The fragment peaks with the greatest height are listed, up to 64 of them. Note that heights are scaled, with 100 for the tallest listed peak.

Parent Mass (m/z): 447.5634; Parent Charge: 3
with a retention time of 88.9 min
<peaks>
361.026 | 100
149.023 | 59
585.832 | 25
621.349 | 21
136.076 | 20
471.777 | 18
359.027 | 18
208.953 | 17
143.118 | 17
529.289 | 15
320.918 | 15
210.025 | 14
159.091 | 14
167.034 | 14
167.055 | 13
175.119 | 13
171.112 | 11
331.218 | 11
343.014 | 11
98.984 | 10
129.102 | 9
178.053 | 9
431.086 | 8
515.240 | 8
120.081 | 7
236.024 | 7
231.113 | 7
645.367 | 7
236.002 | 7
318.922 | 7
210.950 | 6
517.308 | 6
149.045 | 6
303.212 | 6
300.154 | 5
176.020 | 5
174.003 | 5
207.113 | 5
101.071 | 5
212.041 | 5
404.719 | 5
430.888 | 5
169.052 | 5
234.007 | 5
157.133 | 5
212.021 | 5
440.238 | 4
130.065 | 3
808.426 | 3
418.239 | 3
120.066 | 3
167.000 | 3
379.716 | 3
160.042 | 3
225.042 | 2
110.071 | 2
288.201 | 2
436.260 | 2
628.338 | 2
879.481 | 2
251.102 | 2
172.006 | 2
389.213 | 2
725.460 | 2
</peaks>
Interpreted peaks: 303.212 = y2 +RK; 418.239 = y3 +D; 517.308 = y4 +V; 645.367 = y5 +Q; 808.426 = y6 +Y; 404.719 = y6^2; 879.481 = y7 +A; 440.238 = y7^2; 129.102 = y1-H2O; 628.338 = y5-NH3; 515.240 = b4-H2O; 101.071 = a1; 120.081 = imm(F); 136.076 = imm(Y); 159.091 = imm(W)
Sequence: QFWAYQVDRK
Confidence: 0.90
Mods: none
Elemental formula: C63H89N17O16
Precursor mass error: +0.8 ppm
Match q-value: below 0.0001
Source protein: Probable malate:quinone oxidoreductase 1 (mqo1, Q9HYF4)
Residues: 112-121
Precursor neutral mass: 1339.668 Da
Residues the ladder does not order: Q1-W3, R9-K10

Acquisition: Source species: Pseudomonas aeruginosa PAO1. Protein digestion was performed with trypsin. Acquired on Q Exactive.